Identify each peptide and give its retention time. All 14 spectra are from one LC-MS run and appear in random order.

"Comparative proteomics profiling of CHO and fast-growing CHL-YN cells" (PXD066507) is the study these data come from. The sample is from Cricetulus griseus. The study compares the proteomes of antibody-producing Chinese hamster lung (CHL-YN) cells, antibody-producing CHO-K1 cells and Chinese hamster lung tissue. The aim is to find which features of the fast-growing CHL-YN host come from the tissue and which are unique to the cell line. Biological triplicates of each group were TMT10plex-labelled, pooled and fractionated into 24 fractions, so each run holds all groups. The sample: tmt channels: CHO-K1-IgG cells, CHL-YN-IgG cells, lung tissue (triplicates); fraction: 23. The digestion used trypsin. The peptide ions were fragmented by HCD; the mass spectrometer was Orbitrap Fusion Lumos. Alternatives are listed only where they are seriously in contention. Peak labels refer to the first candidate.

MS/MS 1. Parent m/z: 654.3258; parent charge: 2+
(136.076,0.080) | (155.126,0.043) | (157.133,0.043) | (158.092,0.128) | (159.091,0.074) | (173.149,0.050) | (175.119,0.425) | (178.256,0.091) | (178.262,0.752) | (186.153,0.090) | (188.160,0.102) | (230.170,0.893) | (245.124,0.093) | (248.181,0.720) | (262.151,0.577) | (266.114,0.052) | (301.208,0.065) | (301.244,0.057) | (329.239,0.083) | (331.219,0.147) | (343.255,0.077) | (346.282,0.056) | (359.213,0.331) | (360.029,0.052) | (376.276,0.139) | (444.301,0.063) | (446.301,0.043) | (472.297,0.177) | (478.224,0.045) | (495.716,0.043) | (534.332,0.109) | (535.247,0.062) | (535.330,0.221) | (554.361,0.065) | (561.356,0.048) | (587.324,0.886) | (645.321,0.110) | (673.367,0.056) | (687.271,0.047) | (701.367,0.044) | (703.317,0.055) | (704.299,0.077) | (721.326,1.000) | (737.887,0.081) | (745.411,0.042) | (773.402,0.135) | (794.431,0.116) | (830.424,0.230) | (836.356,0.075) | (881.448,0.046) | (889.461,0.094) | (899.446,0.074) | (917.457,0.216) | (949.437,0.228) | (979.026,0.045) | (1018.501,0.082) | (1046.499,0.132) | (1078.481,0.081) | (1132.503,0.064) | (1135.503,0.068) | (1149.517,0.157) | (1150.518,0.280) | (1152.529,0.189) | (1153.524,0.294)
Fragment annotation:
158.092: y_1-NH3
159.091: W immonium
175.119: y_1
230.170: whole tag
245.124: y_2-NH3
262.151: y_2
331.219: a_1
359.213: b_1
444.301: a_2
472.297: b_2
478.224: y_4
535.247: y_5
587.324: b_3
645.321: precursor-H2O²⁺
703.317: y_6-H2O
704.299: y_6-NH3
721.326: y_6
745.411: a_4
773.402: b_4
830.424: b_5
836.356: y_7
889.461: a_6
899.446: b_6-H2O
917.457: b_6
949.437: y_8
1018.501: a_7
1046.499: b_7
Candidate: [TMT6plex]-ELDWGSESR, 99%
Recorded at 50.4 min

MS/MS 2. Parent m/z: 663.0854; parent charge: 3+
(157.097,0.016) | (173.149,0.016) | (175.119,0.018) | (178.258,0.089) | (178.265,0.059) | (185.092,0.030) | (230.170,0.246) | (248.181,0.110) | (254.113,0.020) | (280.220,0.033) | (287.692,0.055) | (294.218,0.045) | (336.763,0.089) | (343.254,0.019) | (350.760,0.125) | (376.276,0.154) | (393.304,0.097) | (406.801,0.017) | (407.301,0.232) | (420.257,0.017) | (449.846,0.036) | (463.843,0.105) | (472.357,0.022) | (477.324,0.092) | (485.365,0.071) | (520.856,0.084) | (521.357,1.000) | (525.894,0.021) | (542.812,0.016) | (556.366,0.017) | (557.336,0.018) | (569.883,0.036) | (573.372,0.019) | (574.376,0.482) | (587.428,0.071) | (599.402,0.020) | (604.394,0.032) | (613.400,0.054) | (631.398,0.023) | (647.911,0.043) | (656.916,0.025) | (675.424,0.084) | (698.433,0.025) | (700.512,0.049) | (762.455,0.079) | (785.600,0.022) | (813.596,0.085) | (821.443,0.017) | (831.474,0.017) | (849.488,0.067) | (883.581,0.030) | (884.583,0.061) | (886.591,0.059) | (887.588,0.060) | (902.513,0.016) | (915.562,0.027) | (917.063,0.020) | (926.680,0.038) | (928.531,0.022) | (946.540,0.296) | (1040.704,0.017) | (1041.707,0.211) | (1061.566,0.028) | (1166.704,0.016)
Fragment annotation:
157.097: int PS-CO
185.092: int PS
230.170: whole tag
287.692: y_3²⁺
294.218: b_1²⁺
350.760: b_2²⁺
376.276: y_1
407.301: b_3²⁺
463.843: b_4²⁺
477.324: y_2
521.357: b_5²⁺
556.366: y_3-H2O
569.883: b_6²⁺
574.376: y_3
587.428: b_1
604.394: b_7-H2O²⁺
613.400: b_7²⁺
647.911: b_8-H2O²⁺
656.916: b_8²⁺
675.424: y_4
698.433: b_9-H2O²⁺
700.512: b_2
762.455: y_5
785.600: a_3
813.596: b_3
831.474: y_6-H2O
849.488: y_6
926.680: b_4
928.531: y_7-H2O
946.540: y_7
1041.707: b_5
1061.566: y_8
Candidate: [TMT6plex]-K[TMT6plex]LLLDPSSTPTK[TMT6plex], 99%
Recorded at 54.3 min

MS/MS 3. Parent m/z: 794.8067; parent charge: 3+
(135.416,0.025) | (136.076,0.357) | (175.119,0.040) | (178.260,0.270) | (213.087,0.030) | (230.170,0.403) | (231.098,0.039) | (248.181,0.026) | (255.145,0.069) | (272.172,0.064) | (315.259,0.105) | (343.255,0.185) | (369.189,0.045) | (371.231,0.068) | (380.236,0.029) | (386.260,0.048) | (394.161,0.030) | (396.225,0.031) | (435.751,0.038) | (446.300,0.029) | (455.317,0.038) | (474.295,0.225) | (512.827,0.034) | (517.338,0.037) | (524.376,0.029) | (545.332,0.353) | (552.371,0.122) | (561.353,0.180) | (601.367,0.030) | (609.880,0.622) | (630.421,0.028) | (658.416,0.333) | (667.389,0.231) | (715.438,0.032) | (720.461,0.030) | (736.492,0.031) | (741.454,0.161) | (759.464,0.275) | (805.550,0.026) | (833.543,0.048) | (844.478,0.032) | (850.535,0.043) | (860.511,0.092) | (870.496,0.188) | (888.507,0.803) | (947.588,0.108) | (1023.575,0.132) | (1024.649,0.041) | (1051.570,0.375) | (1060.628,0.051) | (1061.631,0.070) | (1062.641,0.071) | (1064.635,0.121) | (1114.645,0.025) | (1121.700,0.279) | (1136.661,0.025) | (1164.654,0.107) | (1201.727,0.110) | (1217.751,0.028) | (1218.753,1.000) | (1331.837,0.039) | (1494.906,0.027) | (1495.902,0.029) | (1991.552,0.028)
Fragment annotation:
136.076: Y immonium
175.119: y_1
213.087: int TE-H2O
230.170: whole tag
231.098: int TE
255.145: y_2-NH3
272.172: y_2
315.259: a_1
343.255: b_1
369.189: y_3-NH3
394.161: int TEY
396.225: int PAIN
446.300: a_2
455.317: int PK[TMT6plex]
474.295: b_2
512.827: y_7²⁺
517.338: a_3
545.332: b_3
552.371: int PPK[TMT6plex]
561.353: y_8²⁺
601.367: y_9-NH3²⁺
609.880: y_9²⁺
630.421: a_4
658.416: b_4
667.389: y_6
720.461: int PPK[TMT6plex]PA
736.492: int PK[TMT6plex]PAI
741.454: b_5-H2O
759.464: b_5
833.543: int PPK[TMT6plex]PAI
850.535: int PK[TMT6plex]PAIN
860.511: a_6
870.496: b_6-H2O
888.507: b_6
1023.575: a_7
1024.649: y_7
1051.570: b_7
1121.700: y_8
1136.661: a_8
1164.654: b_8
1201.727: y_9-NH3
1218.753: y_9
1331.837: y_10
1494.906: y_11
1495.902: y_11 13C
Candidate: [TMT6plex]-LMALTEYIPPK[TMT6plex]PAINPR, 99%
Recorded at 68.5 min

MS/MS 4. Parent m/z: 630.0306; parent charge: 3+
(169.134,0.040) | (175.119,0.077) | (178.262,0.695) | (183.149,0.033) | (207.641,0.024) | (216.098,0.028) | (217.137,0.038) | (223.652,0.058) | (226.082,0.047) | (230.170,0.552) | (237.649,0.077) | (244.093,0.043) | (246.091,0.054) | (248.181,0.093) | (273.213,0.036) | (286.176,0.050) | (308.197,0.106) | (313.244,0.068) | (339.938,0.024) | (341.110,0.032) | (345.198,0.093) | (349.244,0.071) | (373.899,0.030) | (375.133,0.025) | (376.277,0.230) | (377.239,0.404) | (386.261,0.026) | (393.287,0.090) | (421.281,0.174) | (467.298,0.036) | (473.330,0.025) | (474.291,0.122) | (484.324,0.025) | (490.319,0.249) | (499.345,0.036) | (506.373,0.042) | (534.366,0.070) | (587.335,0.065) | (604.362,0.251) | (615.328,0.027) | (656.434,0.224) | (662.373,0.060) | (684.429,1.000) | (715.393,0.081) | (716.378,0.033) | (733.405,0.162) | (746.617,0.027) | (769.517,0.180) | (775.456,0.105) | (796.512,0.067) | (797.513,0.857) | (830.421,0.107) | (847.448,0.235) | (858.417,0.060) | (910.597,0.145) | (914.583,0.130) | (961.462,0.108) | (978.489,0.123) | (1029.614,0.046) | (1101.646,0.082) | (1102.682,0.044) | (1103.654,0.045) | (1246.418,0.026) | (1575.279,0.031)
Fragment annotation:
216.098: int NE-CO
226.082: int NE-H2O
230.170: whole tag
244.093: int NE
246.091: int MN
308.197: int PPL
349.244: a_1
375.133: int MNE
376.277: y_1
377.239: b_1
421.281: int PPLI
474.291: b_2
490.319: y_2
534.366: int PPLII
587.335: y_3-NH3
604.362: y_3
656.434: a_4
684.429: b_4
715.393: y_4-H2O
716.378: y_4-NH3
733.405: y_4
769.517: a_5
797.513: b_5
830.421: y_5-NH3
847.448: y_5
910.597: b_6
961.462: y_6-NH3
978.489: y_6
Candidate: [TMT6plex]-FPPLIIMNENNK[TMT6plex], 99%
Recorded at 71.7 min

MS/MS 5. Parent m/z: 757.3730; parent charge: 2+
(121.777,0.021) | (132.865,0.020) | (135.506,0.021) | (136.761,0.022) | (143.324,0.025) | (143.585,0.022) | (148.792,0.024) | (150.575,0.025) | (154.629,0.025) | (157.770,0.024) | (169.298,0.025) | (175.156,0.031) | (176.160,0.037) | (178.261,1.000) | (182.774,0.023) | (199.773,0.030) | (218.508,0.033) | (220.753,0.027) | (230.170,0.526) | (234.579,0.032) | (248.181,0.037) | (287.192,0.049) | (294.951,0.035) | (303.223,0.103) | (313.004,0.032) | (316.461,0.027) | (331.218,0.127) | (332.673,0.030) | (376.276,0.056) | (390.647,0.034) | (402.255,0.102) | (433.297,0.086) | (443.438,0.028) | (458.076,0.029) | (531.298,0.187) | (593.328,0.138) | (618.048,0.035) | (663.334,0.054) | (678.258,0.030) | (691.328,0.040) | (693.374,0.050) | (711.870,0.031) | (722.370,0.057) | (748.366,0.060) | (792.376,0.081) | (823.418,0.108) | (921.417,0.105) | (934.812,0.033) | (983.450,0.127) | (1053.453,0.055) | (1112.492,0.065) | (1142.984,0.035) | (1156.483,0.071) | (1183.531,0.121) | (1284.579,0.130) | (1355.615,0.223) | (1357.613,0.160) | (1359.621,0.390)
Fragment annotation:
230.170: whole tag
303.223: a_1
331.218: b_1
376.276: y_1
402.255: b_2
433.297: y_2
531.298: b_3
593.328: y_3
663.334: a_4
691.328: b_4
722.370: y_4
748.366: precursor-H2O²⁺
792.376: b_5
823.418: y_5
921.417: b_6
983.450: y_6
1112.492: y_7
1183.531: y_8
Candidate: [TMT6plex]-TAEC[Carbamidomethyl]TEC[Carbamidomethyl]GK[TMT6plex], 99%
Recorded at 25.8 min

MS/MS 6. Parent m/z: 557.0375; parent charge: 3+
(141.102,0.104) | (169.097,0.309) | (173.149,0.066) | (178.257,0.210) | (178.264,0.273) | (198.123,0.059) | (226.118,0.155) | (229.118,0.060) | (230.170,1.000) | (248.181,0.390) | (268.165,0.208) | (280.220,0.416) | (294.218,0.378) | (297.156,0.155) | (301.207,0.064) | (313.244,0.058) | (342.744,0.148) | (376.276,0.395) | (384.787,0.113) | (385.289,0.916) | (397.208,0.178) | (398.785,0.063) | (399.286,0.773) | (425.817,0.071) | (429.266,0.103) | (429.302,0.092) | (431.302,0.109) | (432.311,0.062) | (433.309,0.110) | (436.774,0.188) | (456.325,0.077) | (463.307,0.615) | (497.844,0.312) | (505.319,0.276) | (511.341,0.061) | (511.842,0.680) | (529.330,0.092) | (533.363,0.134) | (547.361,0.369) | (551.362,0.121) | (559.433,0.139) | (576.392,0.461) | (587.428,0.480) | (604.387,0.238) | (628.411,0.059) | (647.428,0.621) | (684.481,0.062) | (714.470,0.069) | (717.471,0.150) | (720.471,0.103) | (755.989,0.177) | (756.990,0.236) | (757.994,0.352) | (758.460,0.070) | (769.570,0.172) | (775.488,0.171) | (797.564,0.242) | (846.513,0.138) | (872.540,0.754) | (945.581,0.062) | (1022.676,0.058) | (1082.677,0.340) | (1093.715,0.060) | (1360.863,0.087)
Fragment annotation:
198.123: int PQ-CO
226.118: int PQ
230.170: whole tag
294.218: b_1²⁺
297.156: int PQA
342.744: b_2²⁺
376.276: y_1
399.286: b_3²⁺
436.774: y_6²⁺
463.307: y_2
511.842: b_5²⁺
547.361: b_6²⁺
551.362: precursor-NH3³⁺
559.433: a_1
576.392: y_3
587.428: b_1
647.428: y_4
684.481: b_2
758.460: y_5-NH3
769.570: a_3
775.488: y_5
797.564: b_3
872.540: y_6
1022.676: b_5
1082.677: y_8
1093.715: b_6
Candidate: [TMT6plex]-K[TMT6plex]PLPQALSK[TMT6plex], 99%
Recorded at 47.4 min

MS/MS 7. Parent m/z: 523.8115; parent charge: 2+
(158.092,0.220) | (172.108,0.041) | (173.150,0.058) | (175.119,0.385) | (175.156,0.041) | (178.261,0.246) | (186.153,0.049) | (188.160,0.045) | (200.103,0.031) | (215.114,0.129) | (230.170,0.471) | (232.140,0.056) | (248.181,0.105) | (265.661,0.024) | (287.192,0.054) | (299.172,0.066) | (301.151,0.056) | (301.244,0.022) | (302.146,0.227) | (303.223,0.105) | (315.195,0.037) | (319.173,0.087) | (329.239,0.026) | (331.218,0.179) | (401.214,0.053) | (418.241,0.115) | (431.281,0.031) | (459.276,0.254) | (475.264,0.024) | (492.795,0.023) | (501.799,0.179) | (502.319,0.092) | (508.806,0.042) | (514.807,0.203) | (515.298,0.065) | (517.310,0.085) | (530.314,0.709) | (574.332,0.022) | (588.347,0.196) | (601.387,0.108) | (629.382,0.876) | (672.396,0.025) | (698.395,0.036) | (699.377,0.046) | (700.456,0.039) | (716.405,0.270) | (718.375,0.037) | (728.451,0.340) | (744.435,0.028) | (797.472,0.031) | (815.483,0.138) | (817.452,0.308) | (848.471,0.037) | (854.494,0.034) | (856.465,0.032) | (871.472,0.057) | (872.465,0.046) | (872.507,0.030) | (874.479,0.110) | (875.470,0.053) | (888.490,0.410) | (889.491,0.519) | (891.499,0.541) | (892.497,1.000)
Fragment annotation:
158.092: y_1-NH3
172.108: int QA-CO
175.119: y_1
200.103: int QA
215.114: y_2-NH3
230.170: whole tag
232.140: y_2
299.172: int QAV
302.146: y_3-NH3
303.223: a_1
319.173: y_3
331.218: b_1
401.214: y_4-NH3
418.241: y_4
431.281: a_2
459.276: b_2
502.319: a_3
514.807: precursor-H2O²⁺
515.298: precursor-NH3²⁺
517.310: y_5
530.314: b_3
588.347: y_6
601.387: a_4
629.382: b_4
698.395: y_7-H2O
699.377: y_7-NH3
700.456: a_5
716.405: y_7
728.451: b_5
797.472: b_6-H2O
815.483: b_6
854.494: b_7-H2O
872.507: b_7
Candidate: [TMT6plex]-TQAVVSGR, 99%
Recorded at 23.1 min

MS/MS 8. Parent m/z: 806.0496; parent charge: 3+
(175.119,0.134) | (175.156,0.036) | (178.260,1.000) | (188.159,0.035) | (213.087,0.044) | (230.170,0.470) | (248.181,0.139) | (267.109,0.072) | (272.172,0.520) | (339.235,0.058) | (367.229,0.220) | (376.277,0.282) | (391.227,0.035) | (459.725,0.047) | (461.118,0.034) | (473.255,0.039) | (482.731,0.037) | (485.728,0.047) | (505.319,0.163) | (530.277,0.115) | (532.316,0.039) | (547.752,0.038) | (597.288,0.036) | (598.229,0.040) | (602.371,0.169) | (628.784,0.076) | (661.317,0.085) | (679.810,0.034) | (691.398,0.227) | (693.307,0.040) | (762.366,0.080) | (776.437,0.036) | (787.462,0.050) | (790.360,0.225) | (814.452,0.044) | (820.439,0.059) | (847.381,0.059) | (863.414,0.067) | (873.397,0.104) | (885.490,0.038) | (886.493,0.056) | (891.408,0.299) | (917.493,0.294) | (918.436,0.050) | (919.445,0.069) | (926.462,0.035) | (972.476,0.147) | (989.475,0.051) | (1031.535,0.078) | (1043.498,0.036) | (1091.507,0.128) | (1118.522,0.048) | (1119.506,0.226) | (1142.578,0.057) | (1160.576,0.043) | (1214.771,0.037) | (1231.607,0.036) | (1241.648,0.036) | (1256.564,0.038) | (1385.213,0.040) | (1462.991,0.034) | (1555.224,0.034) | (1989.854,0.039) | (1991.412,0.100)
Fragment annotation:
230.170: whole tag
376.277: y_1
473.255: b_2
505.319: y_2
530.277: b_3
628.784: b_9²⁺
661.317: b_4
691.398: y_3
693.307: b_10²⁺
762.366: a_5
790.360: b_5
820.439: y_4
863.414: a_6
873.397: b_6-H2O
891.408: b_6
917.493: y_5
1031.535: y_6
1091.507: a_8
1119.506: b_8
1142.578: y_7-H2O
1160.576: y_7
1256.564: b_9
Candidate: [TMT6plex]-ENGMETPMHENPEWEK[TMT6plex], 99%
Recorded at 50.5 min

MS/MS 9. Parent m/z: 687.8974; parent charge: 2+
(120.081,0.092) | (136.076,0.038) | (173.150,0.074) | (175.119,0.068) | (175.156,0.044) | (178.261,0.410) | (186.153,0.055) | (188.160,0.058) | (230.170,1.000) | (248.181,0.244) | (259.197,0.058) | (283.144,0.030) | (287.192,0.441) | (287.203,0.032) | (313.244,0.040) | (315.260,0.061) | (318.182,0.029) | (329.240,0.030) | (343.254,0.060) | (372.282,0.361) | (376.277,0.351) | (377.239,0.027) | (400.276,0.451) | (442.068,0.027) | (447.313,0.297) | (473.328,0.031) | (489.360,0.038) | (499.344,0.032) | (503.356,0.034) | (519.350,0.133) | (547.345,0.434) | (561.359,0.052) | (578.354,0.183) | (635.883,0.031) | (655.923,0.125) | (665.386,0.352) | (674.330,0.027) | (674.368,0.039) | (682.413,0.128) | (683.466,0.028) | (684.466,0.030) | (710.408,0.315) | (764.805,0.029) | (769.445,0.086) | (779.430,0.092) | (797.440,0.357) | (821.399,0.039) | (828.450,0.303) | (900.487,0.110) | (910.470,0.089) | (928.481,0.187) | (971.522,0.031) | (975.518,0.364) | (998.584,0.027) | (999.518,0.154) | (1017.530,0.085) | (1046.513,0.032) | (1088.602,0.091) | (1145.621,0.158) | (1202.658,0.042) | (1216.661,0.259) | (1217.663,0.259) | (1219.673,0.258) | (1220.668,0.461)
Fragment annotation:
120.081: F immonium
136.076: Y immonium
230.170: whole tag
259.197: a_1
287.192: b_1
372.282: a_2
376.277: y_1
400.276: b_2
447.313: y_2
519.350: a_3
547.345: b_3
578.354: y_3
665.386: y_4
682.413: a_4
710.408: b_4
769.445: a_5
779.430: b_5-H2O
797.440: b_5
828.450: y_5
900.487: a_6
910.470: b_6-H2O
928.481: b_6
971.522: a_7
975.518: y_6
999.518: b_7
1088.602: y_7
Candidate: [TMT6plex]-GIFYSMAK[TMT6plex], 99%
Recorded at 62.7 min

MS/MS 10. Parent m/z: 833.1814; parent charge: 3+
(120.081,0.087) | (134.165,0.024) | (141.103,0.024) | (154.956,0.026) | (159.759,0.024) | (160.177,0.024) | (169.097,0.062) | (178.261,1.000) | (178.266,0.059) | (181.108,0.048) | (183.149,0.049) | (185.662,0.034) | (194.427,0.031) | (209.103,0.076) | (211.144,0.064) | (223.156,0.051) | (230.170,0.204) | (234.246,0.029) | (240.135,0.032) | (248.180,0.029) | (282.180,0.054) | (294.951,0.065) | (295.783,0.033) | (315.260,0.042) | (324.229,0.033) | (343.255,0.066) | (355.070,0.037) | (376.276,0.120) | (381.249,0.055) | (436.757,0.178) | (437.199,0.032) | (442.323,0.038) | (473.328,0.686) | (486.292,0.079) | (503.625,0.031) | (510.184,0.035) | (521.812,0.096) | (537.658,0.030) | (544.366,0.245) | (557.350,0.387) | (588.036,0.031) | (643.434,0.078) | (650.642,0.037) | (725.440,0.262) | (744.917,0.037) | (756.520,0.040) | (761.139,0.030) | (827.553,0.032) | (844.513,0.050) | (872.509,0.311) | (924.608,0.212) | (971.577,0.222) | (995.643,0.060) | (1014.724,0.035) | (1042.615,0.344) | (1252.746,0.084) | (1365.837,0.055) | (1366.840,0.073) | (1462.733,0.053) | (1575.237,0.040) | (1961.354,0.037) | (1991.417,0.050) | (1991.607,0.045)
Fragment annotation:
120.081: F immonium
141.103: int PA-CO
169.097: int PA
181.108: int HA-CO
183.149: int PL-CO
209.103: int HA
211.144: int PL
230.170: whole tag
240.135: int APA
282.180: int APL
315.260: a_1
324.229: int PLL
343.255: b_1
376.276: y_1
381.249: int VAPL
442.323: b_2
473.328: y_2
544.366: y_3
557.350: b_3
643.434: y_4
725.440: b_5
756.520: y_5
827.553: y_6
844.513: a_6
872.509: b_6
924.608: y_7
971.577: b_7
995.643: y_8
1042.615: b_8
1252.746: b_10
1365.837: b_11
1366.840: b_11 13C
Candidate: [TMT6plex]-LVDPAFVAPLLHAPALVAPK[TMT6plex], 99%
Recorded at 76.5 min

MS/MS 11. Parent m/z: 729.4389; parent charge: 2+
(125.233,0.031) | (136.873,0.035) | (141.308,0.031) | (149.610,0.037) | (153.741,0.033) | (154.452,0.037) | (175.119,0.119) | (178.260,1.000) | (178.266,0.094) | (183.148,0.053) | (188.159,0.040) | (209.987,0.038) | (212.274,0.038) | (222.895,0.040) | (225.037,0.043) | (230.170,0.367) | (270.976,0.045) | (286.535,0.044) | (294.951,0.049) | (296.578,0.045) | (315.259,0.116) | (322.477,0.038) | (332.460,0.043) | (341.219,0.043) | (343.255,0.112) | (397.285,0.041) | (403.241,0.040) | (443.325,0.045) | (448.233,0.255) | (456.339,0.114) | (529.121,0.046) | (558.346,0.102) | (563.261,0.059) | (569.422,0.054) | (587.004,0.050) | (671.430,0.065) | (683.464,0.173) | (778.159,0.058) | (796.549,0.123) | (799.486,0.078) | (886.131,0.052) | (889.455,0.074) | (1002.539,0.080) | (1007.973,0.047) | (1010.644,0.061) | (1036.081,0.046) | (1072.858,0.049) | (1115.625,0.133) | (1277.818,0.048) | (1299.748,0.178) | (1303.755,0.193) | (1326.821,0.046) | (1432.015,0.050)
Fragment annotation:
175.119: y_1
230.170: whole tag
315.259: a_1
341.219: int LLN
343.255: b_1
448.233: y_3
456.339: b_2
563.261: y_4
569.422: b_3
683.464: b_4
796.549: b_5
889.455: y_7
1002.539: y_8
1010.644: b_7
1115.625: y_9
Candidate: [TMT6plex]-LLLNLVDC[Carbamidomethyl]IR, 99%
Recorded at 79.0 min

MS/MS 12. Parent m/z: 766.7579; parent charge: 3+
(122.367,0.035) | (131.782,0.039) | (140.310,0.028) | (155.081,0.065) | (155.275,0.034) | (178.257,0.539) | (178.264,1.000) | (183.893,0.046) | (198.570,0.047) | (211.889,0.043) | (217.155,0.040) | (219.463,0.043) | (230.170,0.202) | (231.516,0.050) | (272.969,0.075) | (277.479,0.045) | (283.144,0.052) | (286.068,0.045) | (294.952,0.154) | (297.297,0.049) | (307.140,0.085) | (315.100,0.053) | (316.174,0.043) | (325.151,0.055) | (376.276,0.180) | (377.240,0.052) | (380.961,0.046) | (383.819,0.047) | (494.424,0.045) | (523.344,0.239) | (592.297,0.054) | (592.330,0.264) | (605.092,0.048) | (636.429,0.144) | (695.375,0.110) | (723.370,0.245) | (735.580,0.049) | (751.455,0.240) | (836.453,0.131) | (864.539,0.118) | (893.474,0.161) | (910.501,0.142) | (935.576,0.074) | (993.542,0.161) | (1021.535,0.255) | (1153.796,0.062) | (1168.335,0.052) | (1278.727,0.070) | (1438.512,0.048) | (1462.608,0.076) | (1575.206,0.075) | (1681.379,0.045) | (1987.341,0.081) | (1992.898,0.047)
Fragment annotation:
230.170: whole tag
376.276: y_1
377.240: b_1
523.344: y_2
592.330: b_3
636.429: y_3
695.375: a_4
723.370: b_4
751.455: y_4
836.453: b_5
864.539: y_5
893.474: b_6
935.576: y_6
993.542: a_7
1021.535: b_7
Candidate: [TMT6plex]-FTNMLGQPGSTALDLFK[TMT6plex], 99%
Recorded at 77.4 min

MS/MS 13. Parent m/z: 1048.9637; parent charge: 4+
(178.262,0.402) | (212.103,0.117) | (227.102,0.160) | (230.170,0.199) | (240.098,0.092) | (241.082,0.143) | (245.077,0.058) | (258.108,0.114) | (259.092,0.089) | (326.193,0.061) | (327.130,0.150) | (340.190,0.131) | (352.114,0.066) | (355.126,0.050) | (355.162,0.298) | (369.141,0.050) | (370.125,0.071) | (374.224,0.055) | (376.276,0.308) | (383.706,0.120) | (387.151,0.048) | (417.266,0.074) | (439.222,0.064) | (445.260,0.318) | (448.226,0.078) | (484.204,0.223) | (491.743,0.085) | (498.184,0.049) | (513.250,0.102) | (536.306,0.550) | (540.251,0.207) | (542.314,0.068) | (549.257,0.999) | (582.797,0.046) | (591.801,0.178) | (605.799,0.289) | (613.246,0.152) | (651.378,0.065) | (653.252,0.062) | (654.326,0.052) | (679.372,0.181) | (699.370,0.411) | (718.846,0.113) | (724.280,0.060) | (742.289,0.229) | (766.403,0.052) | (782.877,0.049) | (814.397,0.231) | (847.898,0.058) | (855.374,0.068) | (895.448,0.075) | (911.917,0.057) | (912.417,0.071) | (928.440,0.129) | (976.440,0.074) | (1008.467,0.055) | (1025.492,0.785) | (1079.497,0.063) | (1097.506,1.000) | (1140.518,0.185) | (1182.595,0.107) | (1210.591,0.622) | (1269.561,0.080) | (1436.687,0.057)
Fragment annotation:
212.103: int PN
227.102: int PE
230.170: whole tag
240.098: int EQ-H2O
241.082: int EE-H2O
245.077: int DE
258.108: int EQ
259.092: int EE
327.130: int DPN
340.190: b_5²⁺
355.162: int PEQ
369.141: int EQE-H2O
374.224: b_2
376.276: y_1
383.706: b_6²⁺
387.151: int EQE
417.266: a_3
439.222: b_7-H2O²⁺
445.260: b_3
448.226: b_7²⁺
484.204: int PEQE
491.743: b_8²⁺
513.250: y_6²⁺
536.306: y_2
540.251: b_9-H2O²⁺
542.314: b_4
549.257: b_9²⁺
605.799: b_10²⁺
613.246: int PEQEE
651.378: a_5
653.252: int PHSESD
654.326: b_11²⁺
679.372: b_5
699.370: y_3
718.846: b_12²⁺
742.289: int PEQEEE
766.403: b_6
782.877: b_13²⁺
814.397: y_4
895.448: b_7
911.917: b_15²⁺
912.417: b_15²⁺ 13C
928.440: y_5
976.440: b_16²⁺
1008.467: y_6-NH3
1025.492: y_6
1079.497: b_9-H2O
1097.506: b_9
1140.518: y_7
1182.595: a_10
1210.591: b_10
1269.561: y_8
1436.687: b_12
Candidate: [TMT6plex]-GSAPHSESDIPEQEEEILGSDDDEQEDPNDYC[Carbamidomethyl]K[TMT6plex], 99%
Recorded at 55.5 min

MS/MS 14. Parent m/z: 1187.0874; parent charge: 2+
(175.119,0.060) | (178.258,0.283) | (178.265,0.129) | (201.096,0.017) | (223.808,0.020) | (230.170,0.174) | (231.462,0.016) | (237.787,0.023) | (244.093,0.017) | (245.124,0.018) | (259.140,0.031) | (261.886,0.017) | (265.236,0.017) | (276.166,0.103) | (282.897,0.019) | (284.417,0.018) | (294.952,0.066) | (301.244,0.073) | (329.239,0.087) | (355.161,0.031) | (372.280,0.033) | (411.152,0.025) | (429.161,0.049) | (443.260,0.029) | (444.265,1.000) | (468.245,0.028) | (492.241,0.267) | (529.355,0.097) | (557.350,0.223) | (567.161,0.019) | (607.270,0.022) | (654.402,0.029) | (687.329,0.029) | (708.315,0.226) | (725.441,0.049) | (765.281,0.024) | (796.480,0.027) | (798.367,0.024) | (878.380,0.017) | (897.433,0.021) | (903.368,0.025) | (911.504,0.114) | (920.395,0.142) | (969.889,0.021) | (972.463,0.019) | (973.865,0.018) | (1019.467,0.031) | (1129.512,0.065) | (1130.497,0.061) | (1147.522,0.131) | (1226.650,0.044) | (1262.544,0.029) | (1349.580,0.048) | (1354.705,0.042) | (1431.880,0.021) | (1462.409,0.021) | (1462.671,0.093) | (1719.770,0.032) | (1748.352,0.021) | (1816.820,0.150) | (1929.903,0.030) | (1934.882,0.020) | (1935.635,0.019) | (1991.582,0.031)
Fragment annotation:
175.119: y_1
230.170: whole tag
244.093: int DQ
259.140: y_2-NH3
276.166: y_2
301.244: a_1
329.239: b_1
355.161: int PAAD
429.161: int PDTD
444.265: b_2
468.245: int PAADL
492.241: y_4
529.355: a_3
557.350: b_3
607.270: y_5
654.402: b_4
708.315: y_6
725.441: b_5
796.480: b_6
903.368: y_8-NH3
911.504: b_7
920.395: y_8
1019.467: y_9
1129.512: y_10-H2O
1130.497: y_10-NH3
1147.522: y_10
1226.650: b_10
1262.544: y_11
1349.580: y_12
1354.705: b_11
1462.671: y_13
1719.770: y_16
1816.820: y_17
1929.903: y_18
Candidate: [TMT6plex]-VDIPAADLSDQVPDTDSETR, 99%
Recorded at 57.8 min